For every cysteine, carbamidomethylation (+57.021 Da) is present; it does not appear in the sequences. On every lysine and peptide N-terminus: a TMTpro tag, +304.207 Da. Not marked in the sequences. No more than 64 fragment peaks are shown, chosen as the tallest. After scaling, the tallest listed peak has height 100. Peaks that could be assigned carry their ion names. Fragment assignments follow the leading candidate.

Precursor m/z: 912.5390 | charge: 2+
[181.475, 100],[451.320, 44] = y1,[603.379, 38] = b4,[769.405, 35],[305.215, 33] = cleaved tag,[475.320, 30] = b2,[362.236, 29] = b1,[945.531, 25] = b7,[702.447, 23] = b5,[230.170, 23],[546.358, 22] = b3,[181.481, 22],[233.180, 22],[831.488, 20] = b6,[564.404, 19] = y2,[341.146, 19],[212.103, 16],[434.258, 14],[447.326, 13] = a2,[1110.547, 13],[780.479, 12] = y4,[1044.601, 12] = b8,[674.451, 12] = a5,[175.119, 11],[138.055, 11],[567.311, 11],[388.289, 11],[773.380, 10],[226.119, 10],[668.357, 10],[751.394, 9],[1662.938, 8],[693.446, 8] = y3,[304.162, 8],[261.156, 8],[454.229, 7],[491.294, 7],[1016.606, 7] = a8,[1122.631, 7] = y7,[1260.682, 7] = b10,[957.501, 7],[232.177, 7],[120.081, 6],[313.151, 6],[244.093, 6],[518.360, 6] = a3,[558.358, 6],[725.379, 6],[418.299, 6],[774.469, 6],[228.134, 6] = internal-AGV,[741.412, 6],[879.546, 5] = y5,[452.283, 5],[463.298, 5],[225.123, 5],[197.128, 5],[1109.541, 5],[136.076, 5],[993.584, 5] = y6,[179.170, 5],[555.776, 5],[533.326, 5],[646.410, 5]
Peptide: GLAGVENVSELK
Estimated probability: 0.99
Formula: C68[13C]14H140N16[15N]4O25 | Matched intensity: 44% | From protein: Glycogen phosphorylase, muscle form (Pygm, Q9WUB3) | Position in protein: 18-29 | Species: Mus musculus | Measured neutral mass: 1823.063 Da

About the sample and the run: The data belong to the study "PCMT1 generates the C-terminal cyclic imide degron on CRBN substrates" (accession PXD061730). Species in the dataset: Homo sapiens and Mus musculus. Protease for the digest: trypsin. MS instrument: Orbitrap Eclipse | fragmentation: HCD.